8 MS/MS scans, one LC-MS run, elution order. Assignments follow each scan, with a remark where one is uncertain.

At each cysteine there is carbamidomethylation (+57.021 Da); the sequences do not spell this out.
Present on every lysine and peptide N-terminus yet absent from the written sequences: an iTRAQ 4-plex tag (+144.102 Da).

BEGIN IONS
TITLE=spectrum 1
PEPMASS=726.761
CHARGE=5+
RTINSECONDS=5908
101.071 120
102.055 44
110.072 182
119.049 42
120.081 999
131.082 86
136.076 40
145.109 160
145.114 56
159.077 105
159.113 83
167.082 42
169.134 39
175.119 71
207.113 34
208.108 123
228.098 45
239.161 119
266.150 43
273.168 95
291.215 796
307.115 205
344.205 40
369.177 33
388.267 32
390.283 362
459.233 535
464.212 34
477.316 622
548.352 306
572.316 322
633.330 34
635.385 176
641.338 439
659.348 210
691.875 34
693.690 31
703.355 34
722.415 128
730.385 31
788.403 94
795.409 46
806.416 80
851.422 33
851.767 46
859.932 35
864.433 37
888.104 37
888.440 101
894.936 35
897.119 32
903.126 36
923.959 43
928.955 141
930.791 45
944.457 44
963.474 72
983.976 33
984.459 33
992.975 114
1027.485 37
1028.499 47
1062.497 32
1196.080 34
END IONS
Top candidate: QADLSFSS[Phospho]PVEMKNEKSEEEQSSASVK isolated at M+2 (80%); else QADLSFS[Phospho]SPVEMKNEKSEEEQSSASVK isolated at M+2 (15%)
Ions assigned for the first candidate: immonium F = 120.081, y1 = 291.215, y3 = 477.316, b3 = 459.233, b5-H2O = 641.338, y2 = 390.283, b4 = 572.316, y4 = 548.352, b5 = 659.348, y5 = 635.385, tag ion = 145.109, y6 = 722.415, immonium Q = 101.071, y3²⁺ = 239.161, int. SA = 159.077, b1 = 273.168, b6-H2O = 788.403, int. SA-CO = 131.082, b6 = 806.416, immonium E = 102.055, b2 = 344.205, b23³⁺ = 1027.485, b17²⁺ = 1196.080

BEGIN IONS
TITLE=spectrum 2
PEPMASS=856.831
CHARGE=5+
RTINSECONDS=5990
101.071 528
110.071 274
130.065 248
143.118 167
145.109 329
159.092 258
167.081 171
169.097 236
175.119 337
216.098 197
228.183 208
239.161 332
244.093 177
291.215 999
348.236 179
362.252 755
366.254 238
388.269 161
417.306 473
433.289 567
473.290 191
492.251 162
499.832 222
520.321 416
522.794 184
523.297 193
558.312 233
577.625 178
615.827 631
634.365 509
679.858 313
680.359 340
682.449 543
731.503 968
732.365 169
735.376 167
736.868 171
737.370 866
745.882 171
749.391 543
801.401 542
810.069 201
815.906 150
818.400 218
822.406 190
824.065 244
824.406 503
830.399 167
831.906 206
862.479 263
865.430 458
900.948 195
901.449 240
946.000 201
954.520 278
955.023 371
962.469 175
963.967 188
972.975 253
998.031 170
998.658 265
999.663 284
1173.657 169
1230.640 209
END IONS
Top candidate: HKFQSQADQDQQASGLQSPPSRDLS[Phospho]PTLLDNSAAK isolated at M+2 (60%); else HKFQSQADQDQQASGLQS[Phospho]PPSRDLSPTLLDNSAAK isolated at M+2 (15%); else HKFQSQADQDQQASGLQSPPS[Phospho]RDLSPTLLDNSAAK isolated at M+2 (15%)
Ions assigned for the first candidate: y1 = 291.215, b10²⁺ = 737.370, y2 = 362.252, b8²⁺ = 615.827, y3 = 433.289, y6 = 749.391, b11²⁺ = 801.401, immonium Q = 101.071, y5 = 634.365, b12²⁺ = 865.430, y4 = 520.321, y17-H3PO4²⁺ 13C = 955.023, b9²⁺ 13C = 680.359, tag ion = 145.109, b9²⁺ = 679.858, y17-H3PO4²⁺ = 954.520, immonium H = 110.071, y7 = 862.479, b15²⁺ = 972.975, b13²⁺ 13C = 901.449, b7²⁺ = 558.312, b8 = 1230.640, int. QS = 216.098, b13²⁺ = 900.948, b6²⁺ 13C = 523.297, b15-H2O²⁺ = 963.967, b6²⁺ = 522.794, int. DQ = 244.093, y18-H3PO4²⁺ = 998.031, y6-NH3 = 732.365, y10 = 1173.657

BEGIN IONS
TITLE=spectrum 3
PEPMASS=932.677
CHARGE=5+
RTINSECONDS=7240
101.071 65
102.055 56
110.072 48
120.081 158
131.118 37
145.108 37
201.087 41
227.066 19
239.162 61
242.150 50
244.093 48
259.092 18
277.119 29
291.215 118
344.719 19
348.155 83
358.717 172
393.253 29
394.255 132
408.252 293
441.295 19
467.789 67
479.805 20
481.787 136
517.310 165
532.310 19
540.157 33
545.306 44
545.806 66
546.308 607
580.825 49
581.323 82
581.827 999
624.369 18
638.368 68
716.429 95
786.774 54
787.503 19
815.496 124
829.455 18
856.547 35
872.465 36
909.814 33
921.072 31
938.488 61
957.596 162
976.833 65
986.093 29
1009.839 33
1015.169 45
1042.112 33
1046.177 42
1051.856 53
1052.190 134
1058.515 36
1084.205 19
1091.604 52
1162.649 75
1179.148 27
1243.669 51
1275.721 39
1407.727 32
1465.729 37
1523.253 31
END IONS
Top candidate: AKGGNVFEALIQDDS[Phospho]EEEEEEEENRVLKPAKPEK isolated at M+2 (85%)
Ions assigned: b9²⁺ = 581.827, b8²⁺ = 546.308, b6²⁺ = 408.252, b5²⁺ = 358.717, y3 = 517.310, y6 = 957.596, immonium F = 120.081, b7²⁺ = 481.787, b6 = 815.496, y1 = 291.215, b5 = 716.429, int. FEA = 348.155, b9 = 1162.649, b10²⁺ = 638.368, immonium Q = 101.071, immonium E = 102.055, b8 = 1091.604, y17²⁺ = 1243.669, int. IQ = 242.150, int. QD = 244.093, int. EA = 201.087, b10 = 1275.721, tag ion = 145.108, y18³⁺ = 872.465, y11²⁺ = 856.547, y12²⁺ = 921.072, int. FE = 277.119, y16²⁺ = 1179.148, int. KPA = 441.295, a6 = 787.503, int. EE = 259.092, y17³⁺ = 829.455

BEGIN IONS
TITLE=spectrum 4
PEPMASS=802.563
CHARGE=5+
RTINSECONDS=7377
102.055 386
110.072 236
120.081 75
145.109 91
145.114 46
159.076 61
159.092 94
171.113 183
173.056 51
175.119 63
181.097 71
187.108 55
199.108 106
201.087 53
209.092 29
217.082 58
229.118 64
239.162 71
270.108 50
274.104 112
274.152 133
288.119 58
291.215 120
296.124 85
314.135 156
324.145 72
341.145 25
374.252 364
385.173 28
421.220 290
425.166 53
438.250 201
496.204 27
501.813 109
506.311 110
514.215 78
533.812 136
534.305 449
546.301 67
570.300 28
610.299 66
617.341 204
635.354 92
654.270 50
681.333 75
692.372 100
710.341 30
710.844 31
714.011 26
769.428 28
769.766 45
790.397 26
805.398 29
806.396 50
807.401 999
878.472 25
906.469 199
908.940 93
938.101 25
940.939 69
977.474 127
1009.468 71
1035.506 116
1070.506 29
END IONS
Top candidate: EFITGDVEPTDAESAWHS[Phospho]ENEEEDKLAGDM[Oxidation]K isolated at M+1 (95%)
Ions assigned: b6 = 807.401, b3 = 534.305, immonium E = 102.055, y2-CH4SO = 374.252, b2 = 421.220, immonium H = 110.072, b4-H2O = 617.341, y2 = 438.250, b7 = 906.469, int. PT-CO = 171.113, int. PTD = 314.135, y7²⁺ = 533.812, b1 = 274.152, y1 = 291.215, b8 = 1035.506, int. TGD = 274.104, a3 = 506.311, y7-CH4SO²⁺ = 501.813, int. PT = 199.108, b5 = 692.372, immonium W = 159.092, b4 = 635.354, tag ion = 145.109, int. PTD-H2O = 296.124, int. PTDAE = 514.215, y5 = 681.333, immonium F = 120.081, int. WH = 324.145, int. PT-H2O = 181.097, y15-H3PO4²⁺ = 1009.468, y14-H3PO4²⁺ = 940.939, y4-CH4SO = 546.301, y4 = 610.299, int. VE = 229.118, int. TG = 159.076, int. TD = 217.082, int. TDA = 288.119, int. AE = 201.087, int. GD = 173.056, int. TDA-H2O = 270.108, int. PTDA = 385.173, a7 = 878.472

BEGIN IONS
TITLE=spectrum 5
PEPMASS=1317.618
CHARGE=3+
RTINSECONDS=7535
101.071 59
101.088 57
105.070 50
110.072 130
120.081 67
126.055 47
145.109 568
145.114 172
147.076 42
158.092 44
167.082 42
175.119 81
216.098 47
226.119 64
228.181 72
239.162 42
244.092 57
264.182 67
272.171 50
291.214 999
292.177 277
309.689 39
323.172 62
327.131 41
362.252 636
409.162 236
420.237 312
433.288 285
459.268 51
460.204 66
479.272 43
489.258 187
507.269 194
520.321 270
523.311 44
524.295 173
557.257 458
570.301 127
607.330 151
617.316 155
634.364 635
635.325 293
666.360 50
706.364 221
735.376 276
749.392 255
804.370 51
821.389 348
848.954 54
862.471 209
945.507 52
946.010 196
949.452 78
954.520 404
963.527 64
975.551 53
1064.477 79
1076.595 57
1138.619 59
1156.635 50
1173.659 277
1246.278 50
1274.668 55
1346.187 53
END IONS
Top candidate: FQSQADQDQQASGLQS[Phospho]PPSRDLS[Phospho]PTLLDNSAAK isolated at M+2 (55%); else FQSQADQDQQAS[Phospho]GLQSPPSRDLS[Phospho]PTLLDNSAAK isolated at M+2 (15%); else FQSQADQDQQASGLQS[Phospho]PPS[Phospho]RDLSPTLLDNSAAK isolated at M+2 (15%); else FQSQADQDQQAS[Phospho]GLQS[Phospho]PPSRDLSPTLLDNSAAK isolated at M+2 (10%)
Ions assigned for the first candidate: y1 = 291.214, y2 = 362.252, y5 = 634.364, tag ion = 145.109, y17-H3PO4²⁺ = 954.520, b6 = 821.389, b2 = 420.237, b4 = 635.325, y3 = 433.288, y10 = 1173.659, b1 = 292.177, y4 = 520.321, y6 = 749.392, b5 = 706.364, y7 = 862.471, b3 = 507.269, b3-H2O = 489.258, b4-H2O = 617.316, a4 = 607.330, b8 = 1064.477, b7 = 949.452, immonium F = 120.081, a1 = 264.182, immonium Q = 101.071, int. DQ = 244.092, y9 = 1076.595, y8 = 975.551, b6-NH3 = 804.370, int. PPSRDL = 666.360, y10-NH3 = 1156.635, int. QS = 216.098, a3 = 479.272

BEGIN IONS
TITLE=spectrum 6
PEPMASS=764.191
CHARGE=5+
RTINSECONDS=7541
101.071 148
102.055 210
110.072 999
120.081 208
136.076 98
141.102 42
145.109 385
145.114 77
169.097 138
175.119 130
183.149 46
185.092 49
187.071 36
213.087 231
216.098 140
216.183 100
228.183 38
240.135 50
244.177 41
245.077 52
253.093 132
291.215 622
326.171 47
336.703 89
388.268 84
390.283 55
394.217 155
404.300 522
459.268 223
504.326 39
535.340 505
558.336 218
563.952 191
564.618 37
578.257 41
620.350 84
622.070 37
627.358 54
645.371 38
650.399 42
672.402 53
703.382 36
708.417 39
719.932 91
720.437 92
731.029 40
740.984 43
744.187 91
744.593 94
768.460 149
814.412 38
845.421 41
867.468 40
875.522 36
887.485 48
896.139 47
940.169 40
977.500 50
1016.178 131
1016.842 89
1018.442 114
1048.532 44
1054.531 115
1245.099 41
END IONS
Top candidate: VSQVSLESLEKENVQS[Phospho]PRYLEEDDHMIK isolated at M+2 (70%); else VSQVSLES[Phospho]LEKENVQSPRYLEEDDHMIK isolated at M+2 (20%)
Ions assigned for the first candidate: immonium H = 110.072, y1 = 291.215, y2 = 404.300, y3 = 535.340, tag ion = 145.109, b3 = 459.268, b4 = 558.336, immonium E = 102.055, y12³⁺ = 563.952, y5²⁺ = 394.217, immonium Q = 101.071, int. SQ = 216.098, int. DH = 253.093, b16-H2O²⁺ = 1054.531, a1 = 216.183, immonium Y = 136.076, p-H3PO4⁵⁺ = 744.187, y4²⁺ = 336.703, b5-H2O = 627.358, y4 = 672.402, int. ED = 245.077, y12²⁺ = 845.421, b1 = 244.177, b5 = 645.371

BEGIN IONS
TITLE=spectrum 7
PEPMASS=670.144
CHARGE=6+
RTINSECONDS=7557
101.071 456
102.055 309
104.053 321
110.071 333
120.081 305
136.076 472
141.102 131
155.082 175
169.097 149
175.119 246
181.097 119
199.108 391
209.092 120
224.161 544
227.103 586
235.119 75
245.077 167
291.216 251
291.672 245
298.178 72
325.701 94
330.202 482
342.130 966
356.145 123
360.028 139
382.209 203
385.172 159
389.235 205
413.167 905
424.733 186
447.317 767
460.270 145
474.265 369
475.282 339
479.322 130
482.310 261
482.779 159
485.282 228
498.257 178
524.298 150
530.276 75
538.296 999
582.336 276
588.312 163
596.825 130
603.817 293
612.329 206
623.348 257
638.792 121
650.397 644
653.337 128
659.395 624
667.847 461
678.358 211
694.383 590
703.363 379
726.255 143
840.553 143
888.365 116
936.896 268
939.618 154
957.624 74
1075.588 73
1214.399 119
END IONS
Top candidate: MLPHAPGVQMQAIPEDAIPEES[Phospho]GDEDEEDPDKR isolated at M+2 (90%)
Ions assigned: b9²⁺ = 538.296, int. PED = 342.130, int. PEDA = 413.167, y2 = 447.317, y4 = 659.395, b5 = 694.383, int. PE = 227.103, y2²⁺ = 224.161, y4²⁺ = 330.202, b11²⁺ = 667.847, immonium Q = 101.071, int. PE-CO = 199.108, b12²⁺ = 703.363, b8²⁺ = 474.265, immonium H = 110.071, immonium M = 104.053, immonium E = 102.055, b10²⁺ = 603.817, y15-H3PO4²⁺ = 936.896, b4 = 623.348, y1 = 175.119, int. PDK = 485.282, b2 = 389.235, int. PGVQ = 382.209, b7²⁺ = 424.733, int. PG = 155.082, int. ED = 245.077, int. AP = 169.097, int. AP-CO = 141.102, int. PEE = 356.145, y9²⁺ = 638.792, int. PE-H2O = 209.092, y14-H3PO4²⁺ = 888.365, int. PH = 235.119, b9 = 1075.588

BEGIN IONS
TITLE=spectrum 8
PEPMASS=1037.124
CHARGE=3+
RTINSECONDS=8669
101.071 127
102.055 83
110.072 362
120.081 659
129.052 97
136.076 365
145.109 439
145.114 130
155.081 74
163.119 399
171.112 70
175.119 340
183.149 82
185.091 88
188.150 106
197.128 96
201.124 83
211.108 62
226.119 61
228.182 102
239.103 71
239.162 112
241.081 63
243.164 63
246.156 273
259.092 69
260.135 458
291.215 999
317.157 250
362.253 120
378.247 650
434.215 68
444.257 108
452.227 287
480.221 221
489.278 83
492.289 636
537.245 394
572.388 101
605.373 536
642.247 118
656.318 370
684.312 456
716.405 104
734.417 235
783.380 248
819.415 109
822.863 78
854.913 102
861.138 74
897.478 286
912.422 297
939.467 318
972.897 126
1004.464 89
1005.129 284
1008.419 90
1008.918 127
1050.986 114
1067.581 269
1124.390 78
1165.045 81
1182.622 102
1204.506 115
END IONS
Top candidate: N[Deamidated]GY[Phospho]GFVEFEDSRDADDAVYELNSK (90%)
Ions assigned: y1 = 291.215, immonium F = 120.081, y2 = 378.247, y3 = 492.289, y4 = 605.373, b1 = 260.135, tag ion = 145.109, immonium Y = 136.076, y15-H2O²⁺ = 912.422, y6 = 897.478, y8 = 1067.581, b2 = 317.157, y5 = 734.417, y17-NH3²⁺ = 1050.986, y5-H2O = 716.405, y14-H2O²⁺ = 854.913, p-H3PO4³⁺ = 1004.464, immonium E = 102.055, int. AV = 171.112

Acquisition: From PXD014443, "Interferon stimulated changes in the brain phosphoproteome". The origin of the sample is Mus musculus. Experimental condition: material: primary astrocytes; extract: singly phosphorylated peptides; fraction: 2. Peptides were produced with trypsin as the protease. Instrument for these spectra: Q Exactive.